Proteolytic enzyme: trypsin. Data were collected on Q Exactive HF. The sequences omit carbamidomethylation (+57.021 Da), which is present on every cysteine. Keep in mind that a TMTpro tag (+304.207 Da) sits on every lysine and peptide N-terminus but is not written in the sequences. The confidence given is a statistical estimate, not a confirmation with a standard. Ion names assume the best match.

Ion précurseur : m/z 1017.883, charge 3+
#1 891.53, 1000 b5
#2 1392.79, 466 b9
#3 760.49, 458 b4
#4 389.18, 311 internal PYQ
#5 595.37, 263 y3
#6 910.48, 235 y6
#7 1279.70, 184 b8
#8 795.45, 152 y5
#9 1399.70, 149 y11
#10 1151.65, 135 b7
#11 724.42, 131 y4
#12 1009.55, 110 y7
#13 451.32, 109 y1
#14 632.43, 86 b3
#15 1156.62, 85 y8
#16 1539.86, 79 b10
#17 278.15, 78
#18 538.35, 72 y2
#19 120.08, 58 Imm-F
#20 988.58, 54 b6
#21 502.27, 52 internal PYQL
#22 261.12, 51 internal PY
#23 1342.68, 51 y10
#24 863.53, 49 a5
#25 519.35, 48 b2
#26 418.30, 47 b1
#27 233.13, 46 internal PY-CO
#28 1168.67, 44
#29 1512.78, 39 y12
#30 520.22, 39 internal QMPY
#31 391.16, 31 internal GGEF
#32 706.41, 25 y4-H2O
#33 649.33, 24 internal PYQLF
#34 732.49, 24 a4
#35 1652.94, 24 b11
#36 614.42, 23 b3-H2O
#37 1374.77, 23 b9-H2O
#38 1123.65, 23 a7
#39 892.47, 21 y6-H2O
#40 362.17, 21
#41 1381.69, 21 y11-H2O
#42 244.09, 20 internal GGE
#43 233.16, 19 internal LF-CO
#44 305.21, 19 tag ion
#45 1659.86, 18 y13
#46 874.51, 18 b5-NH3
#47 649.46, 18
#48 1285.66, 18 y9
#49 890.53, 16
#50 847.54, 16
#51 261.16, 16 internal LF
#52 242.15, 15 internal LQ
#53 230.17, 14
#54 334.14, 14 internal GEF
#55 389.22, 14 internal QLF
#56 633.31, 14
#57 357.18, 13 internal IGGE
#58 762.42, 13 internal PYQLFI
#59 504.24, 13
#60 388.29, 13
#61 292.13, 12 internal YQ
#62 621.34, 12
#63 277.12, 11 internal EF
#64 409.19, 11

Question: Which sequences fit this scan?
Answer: LTLQMPYQLFIGGEFVDAEGSK 99%

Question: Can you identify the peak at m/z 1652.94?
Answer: The m/z 1652.94 peak is b11, meaning the first 11 residues (LTLQMPYQLFI), charge 1+.